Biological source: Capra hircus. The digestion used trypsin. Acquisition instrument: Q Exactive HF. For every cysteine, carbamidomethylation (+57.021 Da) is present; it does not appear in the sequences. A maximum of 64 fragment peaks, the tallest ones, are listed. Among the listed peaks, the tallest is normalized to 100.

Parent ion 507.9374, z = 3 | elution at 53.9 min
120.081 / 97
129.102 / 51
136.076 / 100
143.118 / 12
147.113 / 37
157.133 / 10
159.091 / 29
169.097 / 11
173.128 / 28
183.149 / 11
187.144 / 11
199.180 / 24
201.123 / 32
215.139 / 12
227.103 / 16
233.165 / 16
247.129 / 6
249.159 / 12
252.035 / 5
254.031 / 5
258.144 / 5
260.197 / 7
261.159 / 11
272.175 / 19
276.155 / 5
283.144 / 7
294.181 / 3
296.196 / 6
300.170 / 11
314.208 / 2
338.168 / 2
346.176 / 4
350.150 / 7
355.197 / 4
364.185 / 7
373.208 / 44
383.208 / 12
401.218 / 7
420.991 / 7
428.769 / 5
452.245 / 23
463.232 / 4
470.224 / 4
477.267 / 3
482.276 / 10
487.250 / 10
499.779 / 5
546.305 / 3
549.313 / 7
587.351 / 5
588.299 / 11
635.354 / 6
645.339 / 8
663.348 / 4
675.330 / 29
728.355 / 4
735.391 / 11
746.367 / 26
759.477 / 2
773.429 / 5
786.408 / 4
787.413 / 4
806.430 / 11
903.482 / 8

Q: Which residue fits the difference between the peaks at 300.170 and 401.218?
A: Peak-to-peak difference 101.048; matches threonine (T), residue mass 101.048.

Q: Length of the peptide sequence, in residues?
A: 13 residues long.

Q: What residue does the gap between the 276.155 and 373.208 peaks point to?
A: The spacing comes out at 97.053. That corresponds to proline (P), residue mass 97.053.

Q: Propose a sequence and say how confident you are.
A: WITVYLASTNPEK - 99%

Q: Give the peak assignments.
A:
- 129.10: y1-18
- 136.08: Y immonium
- 147.11: y1
- 159.09: W immonium
- 173.13: internal TV-28
- 187.14: internal IT-28
- 201.12: internal TV
- 215.14: internal IT
- 227.10: internal PE
- 258.14: y2-18
- 272.18: a2
- 276.16: y2
- 296.20: internal ITV-18
- 300.17: b2
- 314.21: internal ITV
- 338.17: y6^2
- 346.18: internal TVY-18
- 355.20: y3-18
- 364.19: internal TVY
- 373.21: y3
- 383.21: b3-18
- 401.22: b3
- 470.22: y4-17
- 477.27: internal ITVY
- 482.28: b4-18
- 487.25: y4
- 588.30: y5
- 635.35: a5
- 645.34: b5-18
- 663.35: b5
- 675.33: y6
- 728.36: y7-18
- 746.37: y7